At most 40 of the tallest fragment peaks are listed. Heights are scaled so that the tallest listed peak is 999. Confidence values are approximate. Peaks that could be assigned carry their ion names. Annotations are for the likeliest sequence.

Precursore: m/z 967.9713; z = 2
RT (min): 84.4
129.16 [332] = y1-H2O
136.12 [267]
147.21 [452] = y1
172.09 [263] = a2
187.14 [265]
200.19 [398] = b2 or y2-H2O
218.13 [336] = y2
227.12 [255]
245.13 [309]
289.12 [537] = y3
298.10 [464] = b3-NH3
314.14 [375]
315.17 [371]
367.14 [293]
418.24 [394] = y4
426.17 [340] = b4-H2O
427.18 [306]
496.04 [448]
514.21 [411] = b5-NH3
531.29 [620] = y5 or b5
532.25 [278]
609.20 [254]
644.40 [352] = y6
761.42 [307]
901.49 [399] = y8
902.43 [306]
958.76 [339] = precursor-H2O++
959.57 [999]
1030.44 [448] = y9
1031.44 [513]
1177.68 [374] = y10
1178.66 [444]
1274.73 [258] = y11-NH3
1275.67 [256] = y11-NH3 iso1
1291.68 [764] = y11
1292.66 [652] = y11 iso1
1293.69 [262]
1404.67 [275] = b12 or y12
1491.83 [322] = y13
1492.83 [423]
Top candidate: QADESLNFEEQILEAAK
Posterior probability: 99%
Next best: n/a
Modifications: none; Elemental formula: C83H131N21O32; Monoisotopic mass: 1933.9269 Da; Share of listed intensity explained: 57%; Backbone bonds with an ion: 10 of 16; Neutral mass: 1933.928 Da

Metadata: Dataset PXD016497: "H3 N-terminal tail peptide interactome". This one is from Xenopus laevis. Sample conditions: material: egg extract; extract: biotinylated H3.3 N-terminal tail peptide pull-down, streptavidin beads. Enzyme used for proteolysis: trypsin. Note that the data were acquired on Orbitrap Fusion with HCD fragmentation. Fragments were measured at unit resolution, so match them within 0.5 m/z.